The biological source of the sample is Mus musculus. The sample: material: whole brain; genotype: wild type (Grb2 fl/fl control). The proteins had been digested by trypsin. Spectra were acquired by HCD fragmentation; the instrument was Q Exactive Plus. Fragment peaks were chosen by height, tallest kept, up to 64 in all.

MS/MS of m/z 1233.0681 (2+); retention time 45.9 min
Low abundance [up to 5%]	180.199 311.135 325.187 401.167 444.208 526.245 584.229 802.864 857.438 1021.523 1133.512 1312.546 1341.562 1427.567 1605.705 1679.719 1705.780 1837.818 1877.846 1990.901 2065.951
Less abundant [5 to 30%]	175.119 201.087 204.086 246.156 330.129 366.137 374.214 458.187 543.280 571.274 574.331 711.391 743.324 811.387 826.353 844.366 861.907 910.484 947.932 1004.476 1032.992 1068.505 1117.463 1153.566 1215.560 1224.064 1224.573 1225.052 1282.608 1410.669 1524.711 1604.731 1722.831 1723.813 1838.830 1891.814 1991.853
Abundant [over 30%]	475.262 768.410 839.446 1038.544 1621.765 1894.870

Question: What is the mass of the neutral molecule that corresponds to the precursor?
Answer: The neutral mass is 2464.122 Da, from (m/z − 1.00728) × 2.

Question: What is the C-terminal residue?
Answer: R, that is, arginine.

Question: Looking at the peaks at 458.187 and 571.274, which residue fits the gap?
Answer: The step is 113.087; leucine or isoleucine (L/I) has residue mass 113.084 and matches it.

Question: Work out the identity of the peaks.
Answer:
* 175.119 = y1
* 201.087 = b2
* 246.156 = y2
* 330.129 = b3
* 374.214 = y3
* 401.167 = b4
* 458.187 = b5
* 475.262 = y4
* 543.280 = a6
* 571.274 = b6
* 574.331 = y5
* 584.229 = PNQED internal
* 711.391 = y6
* 743.324 = b8
* 768.410 = y7
* 811.387 = y15²⁺
* 826.353 = b9-H2O
* 839.446 = y8
* 844.366 = b9
* 861.907 = y16²⁺
* 910.484 = y9
* 947.932 = y18²⁺
* 1004.476 = y19²⁺
* 1021.523 = y10-NH3
* 1032.992 = y20²⁺
* 1038.544 = y10
* 1068.505 = y21²⁺
* 1153.566 = y11
* 1224.064 = prec-H2O²⁺
* 1224.573 = prec-H2O²⁺ 13C
* 1282.608 = y12
* 1410.669 = y13
* 1524.711 = y14
* 1604.731 = y15-NH3
* 1621.765 = y15
* 1679.719 = b17-H2O
* 1705.780 = y16-NH3
* 1877.846 = y18-NH3
* 1891.814 = b19
* 1894.870 = y18

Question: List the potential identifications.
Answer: AEEAGIGDTPNQEDQAAGHVTQAR (confident)

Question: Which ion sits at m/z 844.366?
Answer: The peak at m/z 844.366 is the ion b9, which here means the first 9 residues (AEEAGIGDT), charge 1+.

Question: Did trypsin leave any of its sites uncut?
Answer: It has none.